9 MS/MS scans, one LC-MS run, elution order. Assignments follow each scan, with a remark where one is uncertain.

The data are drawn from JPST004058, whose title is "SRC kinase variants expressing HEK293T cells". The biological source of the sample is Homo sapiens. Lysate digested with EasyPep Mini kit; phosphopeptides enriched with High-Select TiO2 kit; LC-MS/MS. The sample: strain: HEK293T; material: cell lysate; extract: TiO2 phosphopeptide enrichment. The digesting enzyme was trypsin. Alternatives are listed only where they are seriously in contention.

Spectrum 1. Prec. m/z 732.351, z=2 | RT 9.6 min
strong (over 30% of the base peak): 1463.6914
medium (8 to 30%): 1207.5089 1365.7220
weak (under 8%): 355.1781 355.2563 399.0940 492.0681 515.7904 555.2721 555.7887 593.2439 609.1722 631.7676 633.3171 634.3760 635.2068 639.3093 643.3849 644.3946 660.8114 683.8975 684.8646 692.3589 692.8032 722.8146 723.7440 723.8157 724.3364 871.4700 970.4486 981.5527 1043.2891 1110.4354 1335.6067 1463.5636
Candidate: KKPPS[Phospho]PRPGS[Phospho]PR
Chance of being right: 0.90
Runners-up: none found
Matched intensity: 65% | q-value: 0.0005 | Taxon: Homo sapiens | Neutral mass: 1462.687 Da
Peak annotations: 555.2721 (y10-H3PO4++) | 593.2439 (y5) | 871.4700 (b7) | 1110.4354 (y9) | 1207.5089 (y10) | 1335.6067 (y11) | 1463.6914 (prec)

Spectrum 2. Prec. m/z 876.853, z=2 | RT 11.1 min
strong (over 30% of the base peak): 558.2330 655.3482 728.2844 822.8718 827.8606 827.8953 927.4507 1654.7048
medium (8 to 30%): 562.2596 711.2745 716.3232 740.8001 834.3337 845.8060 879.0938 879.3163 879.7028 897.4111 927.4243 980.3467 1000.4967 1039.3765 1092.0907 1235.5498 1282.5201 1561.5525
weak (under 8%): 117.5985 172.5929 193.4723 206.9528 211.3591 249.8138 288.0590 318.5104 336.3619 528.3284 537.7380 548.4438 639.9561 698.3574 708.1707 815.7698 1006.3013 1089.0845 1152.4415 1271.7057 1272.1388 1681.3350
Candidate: SGEQAEGS[Phospho]PGGPGDSQGR
Chance of being right: 0.50
Runners-up: S[Phospho]GEQAEGSPGGPGDSQGR - 0.05
The doubt is over which residue is modified.
Neutral mass: 1751.691 Da
Peak annotations for the leading candidate: 562.2596 (y5) | 716.3232 (y7) | 728.2844 (b8-H3PO4) | 827.8606 (prec-H3PO4++) | 927.4243 (y10) | 980.3467 (b10) | 1561.5525 (b17-NH3)

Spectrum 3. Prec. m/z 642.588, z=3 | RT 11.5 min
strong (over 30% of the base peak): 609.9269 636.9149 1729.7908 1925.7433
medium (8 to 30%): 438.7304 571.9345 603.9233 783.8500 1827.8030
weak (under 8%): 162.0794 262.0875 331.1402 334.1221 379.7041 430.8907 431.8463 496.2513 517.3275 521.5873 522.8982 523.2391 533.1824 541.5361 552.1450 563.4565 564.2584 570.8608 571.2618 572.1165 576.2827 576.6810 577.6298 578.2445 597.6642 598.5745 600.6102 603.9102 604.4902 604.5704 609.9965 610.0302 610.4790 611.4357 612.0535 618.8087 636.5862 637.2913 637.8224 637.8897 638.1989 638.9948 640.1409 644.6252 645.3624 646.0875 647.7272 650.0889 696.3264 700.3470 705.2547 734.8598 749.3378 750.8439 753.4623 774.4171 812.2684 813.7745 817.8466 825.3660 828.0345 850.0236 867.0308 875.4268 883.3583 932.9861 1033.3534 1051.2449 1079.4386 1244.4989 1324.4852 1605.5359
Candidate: C[Carbamidomethyl]TS[Phospho]PRSS[Phospho]DTEENVKR
Chance of being right: 0.50
Runners-up: C[Carbamidomethyl]TS[Phospho]PRS[Phospho]SDTEENVKR - 0.30; C[Carbamidomethyl]TS[Phospho]PRSSDT[Phospho]EENVKR - 0.20
The doubt is over which residue is modified.
Taxon: Homo sapiens | Neutral mass: 1924.742 Da
Peak annotations for the leading candidate: 262.0875 (b2) | 576.6810 (b9++) | 609.9269 (prec-H3PO4+++) | 636.5862 (prec-H2O+++) | 636.9149 (prec-NH3+++) | 645.3624 (y5) | 700.3470 (y12-H3PO4++) | 749.3378 (y12++) | 774.4171 (y6) | 783.8500 (y13-H3PO4++) | 812.2684 (b13++) | 883.3583 (y14++) | 1244.4989 (y10) | 1605.5359 (b13-H2O) | 1925.7433 (prec)

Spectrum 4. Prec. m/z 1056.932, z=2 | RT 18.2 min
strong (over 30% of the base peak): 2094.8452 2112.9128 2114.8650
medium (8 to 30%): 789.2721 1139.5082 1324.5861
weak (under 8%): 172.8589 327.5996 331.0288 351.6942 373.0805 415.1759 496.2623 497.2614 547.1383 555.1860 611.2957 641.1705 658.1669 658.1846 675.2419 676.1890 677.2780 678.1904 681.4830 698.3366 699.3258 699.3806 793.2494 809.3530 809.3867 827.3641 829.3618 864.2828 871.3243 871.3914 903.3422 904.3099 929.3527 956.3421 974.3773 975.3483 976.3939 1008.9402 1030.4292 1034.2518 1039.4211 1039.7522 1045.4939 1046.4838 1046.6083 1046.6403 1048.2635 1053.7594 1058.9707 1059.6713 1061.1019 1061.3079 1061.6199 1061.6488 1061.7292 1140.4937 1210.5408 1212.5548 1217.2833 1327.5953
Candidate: EY[Phospho]SSELNAPSQESDSHPR
Chance of being right: 0.99
Runners-up: none found
Matched intensity: 20% | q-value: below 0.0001 | Taxon: Homo sapiens | Neutral mass: 2111.849 Da
Peak annotations: 373.0805 (b2) | 496.2623 (y4) | 547.1383 (b4) | 611.2957 (y5) | 658.1669 (b5-H2O) | 676.1890 (b5) | 789.2721 (b6) | 809.3530 (y7-H2O) | 827.3641 (y7) | 956.3421 (b8-H2O) | 1139.5082 (y10) | 1210.5408 (y11) | 1324.5861 (y12)

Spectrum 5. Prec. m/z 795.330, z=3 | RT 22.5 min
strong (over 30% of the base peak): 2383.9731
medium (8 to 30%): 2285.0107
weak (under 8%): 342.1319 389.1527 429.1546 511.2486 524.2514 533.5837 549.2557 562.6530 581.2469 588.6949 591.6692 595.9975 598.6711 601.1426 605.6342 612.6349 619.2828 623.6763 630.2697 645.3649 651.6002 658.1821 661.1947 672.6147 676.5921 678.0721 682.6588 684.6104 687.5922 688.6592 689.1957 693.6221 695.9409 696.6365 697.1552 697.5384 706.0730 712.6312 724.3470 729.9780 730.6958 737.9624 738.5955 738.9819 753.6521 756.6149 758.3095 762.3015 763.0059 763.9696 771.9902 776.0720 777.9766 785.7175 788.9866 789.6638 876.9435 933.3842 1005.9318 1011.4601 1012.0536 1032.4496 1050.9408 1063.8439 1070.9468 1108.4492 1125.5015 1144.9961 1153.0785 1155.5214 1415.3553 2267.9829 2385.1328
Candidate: APDSTLRS[Phospho]PSS[Phospho]PIHEEDEEK
Chance of being right: 0.20
Runners-up: APDS[Phospho]TLRSPSS[Phospho]PIHEEDEEK - 0.10; APDST[Phospho]LRSPSS[Phospho]PIHEEDEEK - 0.05; APDSTLRSPS[Phospho]S[Phospho]PIHEEDEEK - 0.05
The doubt is over which residue is modified.
Neutral mass: 2382.968 Da
Peak annotations for the leading candidate: 581.2469 (b11-H3PO4++) | 789.6638 (prec-NH3+++) | 1005.9318 (b18-H3PO4++) | 1050.9408 (y17++) | 1108.4492 (y18++) | 1125.5015 (y9) | 2383.9731 (prec)

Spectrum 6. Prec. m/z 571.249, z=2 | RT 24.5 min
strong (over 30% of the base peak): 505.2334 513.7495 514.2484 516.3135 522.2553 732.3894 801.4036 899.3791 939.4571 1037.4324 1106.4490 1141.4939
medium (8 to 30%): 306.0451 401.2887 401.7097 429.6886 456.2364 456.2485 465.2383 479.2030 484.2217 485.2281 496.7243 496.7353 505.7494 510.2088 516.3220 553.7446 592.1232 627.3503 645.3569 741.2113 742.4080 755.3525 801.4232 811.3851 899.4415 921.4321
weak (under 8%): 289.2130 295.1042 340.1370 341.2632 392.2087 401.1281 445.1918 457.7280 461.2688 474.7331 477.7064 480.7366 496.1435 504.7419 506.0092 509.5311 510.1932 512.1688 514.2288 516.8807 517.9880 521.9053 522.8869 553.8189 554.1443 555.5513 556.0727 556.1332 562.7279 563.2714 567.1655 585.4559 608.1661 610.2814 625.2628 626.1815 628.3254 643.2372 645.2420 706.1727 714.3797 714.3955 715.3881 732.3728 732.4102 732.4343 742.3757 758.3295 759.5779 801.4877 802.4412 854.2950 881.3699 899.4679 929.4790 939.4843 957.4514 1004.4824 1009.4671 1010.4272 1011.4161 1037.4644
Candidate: NQS[Phospho]SEDILR
Chance of being right: 0.99
Runners-up: none found
Matched intensity: 42% | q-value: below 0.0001 | Taxon: Homo sapiens | Neutral mass: 1140.483 Da
Peak annotations: 401.2887 (y3) | 445.1918 (int. SEDI) | 465.2383 (y8-H3PO4++) | 514.2288 (y8++) | 516.3135 (y4) | 522.2553 (prec-H3PO4++) | 562.7279 (prec-NH3++) | 608.1661 (b5-H2O) | 626.1815 (b5) | 627.3503 (y5-H2O) | 628.3254 (y5-NH3) | 643.2372 (b6-H3PO4) | 645.3569 (y5) | 714.3797 (y6-H2O) | 732.3894 (y6) | 741.2113 (b6) | 801.4036 (y7-H3PO4) | 854.2950 (b7) | 881.3699 (y7-H2O) | 899.3791 (y7) | 929.4790 (y8-H3PO4) | 1010.4272 (y8-NH3) | 1141.4939 (prec)

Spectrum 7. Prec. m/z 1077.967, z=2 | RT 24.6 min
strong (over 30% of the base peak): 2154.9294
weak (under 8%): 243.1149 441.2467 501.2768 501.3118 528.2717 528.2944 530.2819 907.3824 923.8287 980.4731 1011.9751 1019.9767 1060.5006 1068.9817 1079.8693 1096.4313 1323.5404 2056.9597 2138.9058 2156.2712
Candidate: NQVVSS[Phospho]TNGELNTDDPTAGR
Chance of being right: 0.40
Runners-up: NQVVSST[Phospho]NGELNTDDPTAGR - 0.35; NQVVSSTNGELNT[Phospho]DDPTAGR - 0.05; NQVVS[Phospho]STNGELNTDDPTAGR - 0.05
The doubt is over which residue is modified.
Neutral mass: 2153.919 Da
Peak annotations for the leading candidate: 441.2467 (b4) | 501.2768 (y5) | 528.2717 (b5) | 907.3824 (y17++) | 1068.9817 (prec-H2O++) | 1096.4313 (b10) | 1323.5404 (b12) | 2154.9294 (prec)

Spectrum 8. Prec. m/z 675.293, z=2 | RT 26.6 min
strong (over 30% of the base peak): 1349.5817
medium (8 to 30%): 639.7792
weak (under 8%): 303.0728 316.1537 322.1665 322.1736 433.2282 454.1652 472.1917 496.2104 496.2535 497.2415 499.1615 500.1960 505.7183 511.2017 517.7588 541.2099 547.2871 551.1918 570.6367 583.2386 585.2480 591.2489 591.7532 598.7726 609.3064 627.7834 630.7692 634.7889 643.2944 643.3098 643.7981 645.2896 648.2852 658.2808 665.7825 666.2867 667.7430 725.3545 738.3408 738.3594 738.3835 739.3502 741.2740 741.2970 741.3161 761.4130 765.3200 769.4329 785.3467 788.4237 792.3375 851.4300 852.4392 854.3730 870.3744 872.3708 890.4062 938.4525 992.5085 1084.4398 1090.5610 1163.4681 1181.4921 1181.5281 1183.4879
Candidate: APSY[Phospho]LEISSM[Oxidation]R
Chance of being right: 0.90
Runners-up: APS[Phospho]YLEISSM[Oxidation]R - 0.10
The doubt is over which residue is modified.
Matched intensity: 67% | Taxon: Homo sapiens | Neutral mass: 1348.571 Da
Peak annotations for the leading candidate: 496.2104 (y4) | 499.1615 (b4) | 541.2099 (int. PSY[Phospho]L) | 591.2489 (y9++) | 591.7532 (y9++ 13C) | 609.3064 (y5) | 630.7692 (y10-H2O++) | 639.7792 (y10++) | 643.2944 (prec-CH4SO++) | 643.7981 (prec-CH4SO++ 13C) | 666.2867 (prec-H2O++) | 738.3408 (y6) | 741.2970 (b6) | 851.4300 (y7) | 852.4392 (y7 13C) | 854.3730 (b7) | 1163.4681 (y9-H2O) | 1181.4921 (y9) | 1349.5817 (prec)

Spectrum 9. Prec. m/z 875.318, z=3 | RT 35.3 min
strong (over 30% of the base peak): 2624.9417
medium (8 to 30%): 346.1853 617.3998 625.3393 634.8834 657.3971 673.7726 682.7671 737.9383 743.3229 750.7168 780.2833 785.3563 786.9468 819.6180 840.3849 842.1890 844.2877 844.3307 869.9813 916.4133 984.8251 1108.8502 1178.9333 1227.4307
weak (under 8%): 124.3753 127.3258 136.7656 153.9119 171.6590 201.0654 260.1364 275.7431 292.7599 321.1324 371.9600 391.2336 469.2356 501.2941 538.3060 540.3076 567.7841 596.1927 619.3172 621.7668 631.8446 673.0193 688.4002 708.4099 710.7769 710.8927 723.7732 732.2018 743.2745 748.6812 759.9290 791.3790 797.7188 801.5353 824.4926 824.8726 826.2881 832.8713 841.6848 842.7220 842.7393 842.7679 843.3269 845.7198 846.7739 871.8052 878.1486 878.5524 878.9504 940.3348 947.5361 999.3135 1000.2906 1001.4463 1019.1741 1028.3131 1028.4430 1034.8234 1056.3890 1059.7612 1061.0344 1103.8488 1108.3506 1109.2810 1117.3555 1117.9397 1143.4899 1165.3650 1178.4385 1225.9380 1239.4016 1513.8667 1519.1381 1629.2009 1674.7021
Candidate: AVSGY[Phospho]QSHDDS[Phospho]SDNSEC[Carbamidomethyl]SFPFK
Chance of being right: 0.25
Runners-up: AVSGY[Phospho]QS[Phospho]HDDSSDNSEC[Carbamidomethyl]SFPFK - 0.15; AVSGY[Phospho]QSHDDSS[Phospho]DNSEC[Carbamidomethyl]SFPFK - 0.10; AVS[Phospho]GY[Phospho]QSHDDSSDNSEC[Carbamidomethyl]SFPFK - 0.10
The doubt is over which residue is modified.
Neutral mass: 2622.932 Da
Peak annotations for the leading candidate: 391.2336 (y3) | 538.3060 (y4) | 625.3393 (y5) | 785.3563 (y6) | 846.7739 (b15-H2O++) | 1000.2906 (b17++) | 1001.4463 (y8) | 1034.8234 (b18-H2O++) | 1108.3506 (b19-H2O++) | 1108.8502 (b19-NH3++) | 1117.3555 (b19++) | 1178.4385 (y20-H3PO4++) | 1178.9333 (y20-H3PO4++ 13C) | 1227.4307 (y20++) | 1239.4016 (b21++)